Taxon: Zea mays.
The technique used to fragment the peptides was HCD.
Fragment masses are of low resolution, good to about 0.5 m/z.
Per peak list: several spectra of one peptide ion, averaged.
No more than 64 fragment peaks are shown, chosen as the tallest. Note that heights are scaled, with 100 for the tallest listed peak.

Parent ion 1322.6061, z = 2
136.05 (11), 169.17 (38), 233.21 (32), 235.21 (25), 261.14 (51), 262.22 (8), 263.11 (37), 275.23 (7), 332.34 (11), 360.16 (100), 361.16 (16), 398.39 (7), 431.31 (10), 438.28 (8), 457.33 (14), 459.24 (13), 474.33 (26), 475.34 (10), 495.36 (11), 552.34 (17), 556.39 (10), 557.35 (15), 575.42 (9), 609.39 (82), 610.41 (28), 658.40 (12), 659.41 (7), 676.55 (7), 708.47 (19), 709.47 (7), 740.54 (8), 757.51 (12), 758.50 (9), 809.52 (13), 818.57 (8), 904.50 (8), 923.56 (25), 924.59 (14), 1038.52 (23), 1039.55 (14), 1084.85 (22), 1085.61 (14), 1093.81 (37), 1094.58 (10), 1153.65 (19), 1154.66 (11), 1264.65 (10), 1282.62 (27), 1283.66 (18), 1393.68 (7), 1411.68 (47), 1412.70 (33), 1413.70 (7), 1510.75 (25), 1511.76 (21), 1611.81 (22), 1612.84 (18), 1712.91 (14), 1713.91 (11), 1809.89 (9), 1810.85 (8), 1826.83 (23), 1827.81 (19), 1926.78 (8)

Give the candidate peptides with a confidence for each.
DFPVPYVNTTVEEDDNTVGGGYQK (confidence 99%)

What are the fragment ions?
275.23 [y_2], 438.28 [y_3], 495.36 [y_4], 552.34 [y_5], 609.39 [y_6], 708.47 [y_7], 809.52 [y_8], 923.56 [y_9], 1038.52 [y_10], 1153.65 [y_11], 1282.62 [y_12], 1411.68 [y_13], 1510.75 [y_14], 1611.81 [y_15], 1712.91 [y_16], 1826.83 [y_17], 1093.81 [y_20(2+)], 263.11 [b_2], 360.16 [b_3], 459.24 [b_4], 556.39 [b_5], 818.57 [b_7], 1264.65 [y_12-H2O], 1393.68 [y_13-H2O], 1809.89 [y_17-NH3], 235.21 [a_2], 332.34 [a_3], 431.31 [a_4], 904.50 [a_8], 136.05 [Imm-Y], 361.16 [b_3 13C], 610.41 [y_6 13C], 709.47 [y_7 13C], 924.59 [y_9 13C], 1039.55 [y_10 13C], 1154.66 [y_11 13C], 1283.66 [y_12 13C], 1412.70 [y_13 13C], 1511.76 [y_14 13C], 1612.84 [y_15 13C], 1713.91 [y_16 13C], 1810.85 [y_17-NH3 13C], 1827.81 [y_17 13C]

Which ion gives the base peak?
The peak at m/z 360.16 is assigned to b_3, which represents the first 3 residues (DFP), charge 1+.

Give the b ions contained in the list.
b2, b3, b4, b5 and b7.

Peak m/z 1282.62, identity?
The ion observed at m/z 1282.62 is y_12. It represents the last 12 residues (EDDNTVGGGYQK), charge 1+.

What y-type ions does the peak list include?
y2, y3, y4, y5, y6, y7, y8, y9, y10, y11, y12, y13, y14, y15, y16, y17 and y20.